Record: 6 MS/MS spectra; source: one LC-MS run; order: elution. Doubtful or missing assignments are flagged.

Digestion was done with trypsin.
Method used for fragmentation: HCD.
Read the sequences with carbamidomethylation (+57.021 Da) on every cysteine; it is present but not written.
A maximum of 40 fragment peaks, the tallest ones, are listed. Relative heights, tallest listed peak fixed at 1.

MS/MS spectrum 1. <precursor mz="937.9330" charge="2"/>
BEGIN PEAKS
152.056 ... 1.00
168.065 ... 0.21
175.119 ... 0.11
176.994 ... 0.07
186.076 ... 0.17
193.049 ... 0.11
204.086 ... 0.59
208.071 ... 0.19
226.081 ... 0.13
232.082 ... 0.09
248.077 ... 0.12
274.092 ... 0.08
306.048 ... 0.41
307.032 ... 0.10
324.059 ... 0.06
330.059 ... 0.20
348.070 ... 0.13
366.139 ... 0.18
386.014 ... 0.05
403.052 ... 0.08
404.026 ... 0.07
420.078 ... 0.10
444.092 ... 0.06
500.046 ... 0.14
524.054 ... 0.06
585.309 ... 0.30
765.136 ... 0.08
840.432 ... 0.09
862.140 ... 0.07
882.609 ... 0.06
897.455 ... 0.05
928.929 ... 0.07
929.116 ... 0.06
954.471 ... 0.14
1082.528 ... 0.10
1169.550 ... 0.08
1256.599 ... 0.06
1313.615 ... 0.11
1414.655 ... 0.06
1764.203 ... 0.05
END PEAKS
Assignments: y1 (175.119); y6 (585.309); y9 (840.432); y10 (897.455); parent-18^2 (928.929); y11 (954.471); y13 (1082.528); y14 (1169.550); y15 (1256.599); y16 (1313.615); y17 (1414.655)
Interpretation: GSGTGTTGSSGAGGPGTPGGAQR (confidence 90%)
Calculated monoisotopic mass: 1873.8514 Da

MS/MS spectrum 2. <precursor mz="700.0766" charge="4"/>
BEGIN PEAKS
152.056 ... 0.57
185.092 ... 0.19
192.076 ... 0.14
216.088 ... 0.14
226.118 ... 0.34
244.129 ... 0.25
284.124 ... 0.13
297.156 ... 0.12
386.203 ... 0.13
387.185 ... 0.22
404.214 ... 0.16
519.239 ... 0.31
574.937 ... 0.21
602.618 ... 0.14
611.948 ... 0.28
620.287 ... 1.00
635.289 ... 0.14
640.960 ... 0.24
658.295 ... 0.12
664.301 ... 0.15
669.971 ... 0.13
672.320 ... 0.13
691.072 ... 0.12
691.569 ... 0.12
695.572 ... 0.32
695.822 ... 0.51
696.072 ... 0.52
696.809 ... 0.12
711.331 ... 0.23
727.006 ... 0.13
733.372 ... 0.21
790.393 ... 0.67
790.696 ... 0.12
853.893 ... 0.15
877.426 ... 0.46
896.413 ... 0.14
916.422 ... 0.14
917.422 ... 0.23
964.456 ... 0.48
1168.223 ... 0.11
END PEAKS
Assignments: b2 (185.092); internal-DK (244.129); internal-PAD (284.124); y3-18 (386.203); y3-17 (387.185); y3 (404.214); y4 (519.239); b18^3 (611.948); y5 (620.287); b19^3 (640.960); b20^3 (669.971); b13-18^2 (672.320); parent-18^4 (695.572); parent-17^4 (695.822); parent-17^4 M+1 (696.072); b7 (711.331); y6 (733.372); y7 (790.393); y23^3 (790.696); y8 (877.426); b9 (896.413); b18^2 (917.422); y9 (964.456)
Interpretation: (+42.01)-AADKPADQGAEKHEGTGQSSGITDQEK (confidence 90%)
Calculated monoisotopic mass: 2796.2798 Da

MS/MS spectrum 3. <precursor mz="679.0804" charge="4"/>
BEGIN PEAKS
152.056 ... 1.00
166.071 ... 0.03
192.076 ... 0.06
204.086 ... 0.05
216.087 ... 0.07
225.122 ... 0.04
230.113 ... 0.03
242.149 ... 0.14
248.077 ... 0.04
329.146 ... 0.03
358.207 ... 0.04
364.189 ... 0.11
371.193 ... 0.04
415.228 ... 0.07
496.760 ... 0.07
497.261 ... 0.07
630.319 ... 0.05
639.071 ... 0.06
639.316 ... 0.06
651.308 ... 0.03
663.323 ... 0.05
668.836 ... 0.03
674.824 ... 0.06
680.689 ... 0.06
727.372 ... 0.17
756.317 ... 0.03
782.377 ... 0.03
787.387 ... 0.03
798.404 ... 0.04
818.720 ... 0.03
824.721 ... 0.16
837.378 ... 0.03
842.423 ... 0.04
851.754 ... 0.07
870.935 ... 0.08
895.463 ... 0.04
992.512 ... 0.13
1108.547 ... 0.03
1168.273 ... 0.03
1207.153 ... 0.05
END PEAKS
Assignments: b2-17 (225.122); b2 (242.149); internal-QEA (329.146); y4 (358.207); y8^2 (364.189); b3 (371.193); y5 (415.228); y11^2 (496.760); y11^2 M+1 (497.261); y7 (630.319); parent-17^4 (674.824); y8 (727.372); y9 (798.404); y24^3 (824.721); y17^2 (842.423); y18^2 (870.935); y10 (895.463); y11 (992.512)
Interpretation: LQEAQM(+15.99)QQGPEAHKEPPAPSQGPGGK (confidence 90%)
Calculated monoisotopic mass: 2712.2926 Da

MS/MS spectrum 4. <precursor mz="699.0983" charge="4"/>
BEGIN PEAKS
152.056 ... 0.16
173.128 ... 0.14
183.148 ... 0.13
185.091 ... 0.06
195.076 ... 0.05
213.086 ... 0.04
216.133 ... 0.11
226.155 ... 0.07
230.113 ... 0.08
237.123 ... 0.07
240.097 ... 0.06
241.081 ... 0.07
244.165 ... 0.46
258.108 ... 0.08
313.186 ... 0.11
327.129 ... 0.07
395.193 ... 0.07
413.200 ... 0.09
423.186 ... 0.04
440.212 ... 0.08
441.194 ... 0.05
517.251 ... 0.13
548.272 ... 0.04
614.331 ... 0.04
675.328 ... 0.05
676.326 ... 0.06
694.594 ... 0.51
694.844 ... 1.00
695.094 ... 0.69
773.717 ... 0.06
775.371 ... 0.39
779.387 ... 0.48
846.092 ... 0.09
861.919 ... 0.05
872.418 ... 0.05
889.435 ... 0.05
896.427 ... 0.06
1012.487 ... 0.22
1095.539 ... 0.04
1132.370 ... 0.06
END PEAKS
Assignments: internal-PS (185.091); internal-SK (216.133); y2-18 (226.155); a2 (230.113); b2-18 (240.097); b2-17 (241.081); y2 (244.165); b2 (258.108); internal-PSK (313.186); b3-18 (327.129); b4-18 (440.212); b4-17 (441.194); y5 (614.331); y18^3 (675.328); parent-18^4 (694.594); parent-17^4 (694.844); parent-17^4 M+1 (695.094); y21^3 (779.387); y23^3 (846.092); y7 (872.418); b17-17^2 (896.427); y18^2 (1012.487)
Interpretation: QESIPSKPSQDRPPSSSLEECPIPK (confidence 90%)
Calculated monoisotopic mass: 2792.3651 Da

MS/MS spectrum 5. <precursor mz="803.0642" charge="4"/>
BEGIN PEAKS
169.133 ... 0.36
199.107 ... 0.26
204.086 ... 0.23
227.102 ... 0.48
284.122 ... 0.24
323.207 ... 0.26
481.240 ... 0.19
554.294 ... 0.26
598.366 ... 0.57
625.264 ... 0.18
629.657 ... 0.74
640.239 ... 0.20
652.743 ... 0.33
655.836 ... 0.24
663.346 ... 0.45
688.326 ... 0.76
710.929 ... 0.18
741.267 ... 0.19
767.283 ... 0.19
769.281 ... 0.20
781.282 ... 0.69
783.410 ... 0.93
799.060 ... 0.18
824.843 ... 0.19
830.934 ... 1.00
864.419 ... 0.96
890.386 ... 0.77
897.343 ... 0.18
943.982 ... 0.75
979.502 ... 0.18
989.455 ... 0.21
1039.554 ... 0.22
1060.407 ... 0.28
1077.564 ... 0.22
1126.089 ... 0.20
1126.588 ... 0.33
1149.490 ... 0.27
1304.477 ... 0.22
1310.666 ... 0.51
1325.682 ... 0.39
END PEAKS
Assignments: internal-PEG (284.122); b11^2 (652.743); y5 (688.326); b13^2 (781.282); y14^2 (824.843); y7 (890.386); y8 (989.455); y9 (1149.490); b11 (1304.477)
Interpretation: CPPVHHGCEDDPCPEGSECVSDPWEEK (confidence 60%)
Likely interfering peptide: KYGGSVGSQPPPVAPEPGPVPSSPSQEPPTKR, charge 4, m/z 803.67; its peaks: y5 (598.366); b9 (864.419); y9 (1039.554); y10 (1126.588); y12 (1310.666); b14 (1325.682)

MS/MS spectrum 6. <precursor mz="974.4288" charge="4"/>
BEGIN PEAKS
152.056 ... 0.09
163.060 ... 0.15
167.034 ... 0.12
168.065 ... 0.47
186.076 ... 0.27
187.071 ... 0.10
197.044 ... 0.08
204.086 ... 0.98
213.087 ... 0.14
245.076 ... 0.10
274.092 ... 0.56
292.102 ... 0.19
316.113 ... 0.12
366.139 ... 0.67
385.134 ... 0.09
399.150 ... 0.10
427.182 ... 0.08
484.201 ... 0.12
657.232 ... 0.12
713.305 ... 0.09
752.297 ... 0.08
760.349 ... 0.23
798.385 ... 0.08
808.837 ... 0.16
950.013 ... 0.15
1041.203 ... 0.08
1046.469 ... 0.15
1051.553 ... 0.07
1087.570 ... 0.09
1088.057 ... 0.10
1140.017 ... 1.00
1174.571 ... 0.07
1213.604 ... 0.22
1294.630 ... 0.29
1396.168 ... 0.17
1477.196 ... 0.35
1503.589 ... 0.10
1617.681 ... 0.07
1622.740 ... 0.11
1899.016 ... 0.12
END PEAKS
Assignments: b2 (187.071); b3 (316.113); b4-18 (385.134); internal-PDAD (399.150); internal-PDVD (427.182); b5-18 (484.201); y20^3 (760.349); y9 (1046.469); y20^2 (1140.017); y10 (1174.571); b14 (1503.589)
Interpretation: DAESVECPDADSLNIPDVDEEGYSIKPETNQNDTK (confidence 60%)